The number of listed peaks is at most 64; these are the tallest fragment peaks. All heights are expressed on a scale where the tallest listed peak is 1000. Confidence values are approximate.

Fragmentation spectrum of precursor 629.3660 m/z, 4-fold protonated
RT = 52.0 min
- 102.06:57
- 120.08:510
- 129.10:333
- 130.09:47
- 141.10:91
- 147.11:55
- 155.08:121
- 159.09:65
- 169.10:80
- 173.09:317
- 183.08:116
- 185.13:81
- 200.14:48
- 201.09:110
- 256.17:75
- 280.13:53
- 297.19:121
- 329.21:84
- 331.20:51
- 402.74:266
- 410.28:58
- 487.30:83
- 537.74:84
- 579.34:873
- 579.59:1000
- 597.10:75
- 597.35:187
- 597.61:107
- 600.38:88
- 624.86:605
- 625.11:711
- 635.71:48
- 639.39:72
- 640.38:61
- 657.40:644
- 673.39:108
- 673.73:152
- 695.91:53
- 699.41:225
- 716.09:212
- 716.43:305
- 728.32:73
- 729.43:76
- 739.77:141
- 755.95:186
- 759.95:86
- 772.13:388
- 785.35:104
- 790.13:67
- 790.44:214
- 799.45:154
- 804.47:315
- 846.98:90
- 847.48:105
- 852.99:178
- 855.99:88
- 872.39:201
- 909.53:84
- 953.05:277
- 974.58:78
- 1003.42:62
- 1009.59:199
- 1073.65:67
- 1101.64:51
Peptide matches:
- EAPAKLSLWQRFLGLFGIRPSK (very high, 99%)
PTMs: none
Molecular formula: C119H188N32O28
Calculated mass: 2513.4271 Da
Explained intensity: 88%
Bonds covered: 17 of 21
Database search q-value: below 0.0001
Protein: RNP-1 like RNA-binding protein (Amuc_0967, B2UQR4)
Protein's organism: Akkermansia muciniphila
Peak identities:
102.06: a1
120.08: Imm-F
129.10: y1-H2O
130.09: y1-NH3
141.10: internal AP-CO
147.11: y1
159.09: Imm-W
169.10: internal AP
173.09: a2
183.08: b2-H2O
200.14: internal AK
201.09: b2
280.13: b3-H2O
297.19: internal PAK
329.21: y6 2+
331.20: y3
402.74: y7 2+
410.28: internal PAKL
487.30: y4
579.34: y20 4+
579.59: y20 4+ M+1
597.10: y21 4+
597.35: y21 4+ M+1
597.61: y21 4+ M+2
600.38: y5
624.86: parent-H2O 4+
625.11: parent-NH3 4+
635.71: y16 3+
639.39: y6-H2O
640.38: y6-NH3
657.40: y6
673.39: y17 3+
673.73: y17 3+ M+1
716.09: y18 3+
716.43: y18 3+ M+1
739.77: y19 3+
759.95: y13 2+
772.13: y20 3+
790.44: b14-H2O 2+
799.45: b14 2+
804.47: y7
846.98: b15-H2O 2+
847.48: b15-NH3 2+
852.99: y14 2+
855.99: b15 2+
909.53: y15 2+
953.05: y16 2+
974.58: y9
1009.59: y17 2+
1073.65: y18 2+

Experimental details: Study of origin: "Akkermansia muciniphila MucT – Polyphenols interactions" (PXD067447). The sample was taken from Akkermansia muciniphila ATCC BAA-835. Experimental condition: strain: MucT (ATCC BAA-835); material: cells; medium: basal medium; treatment: vehicle control; time: 21 h. Enzyme used for proteolysis: trypsin. These are HCD spectra acquired on Orbitrap Exploris 480.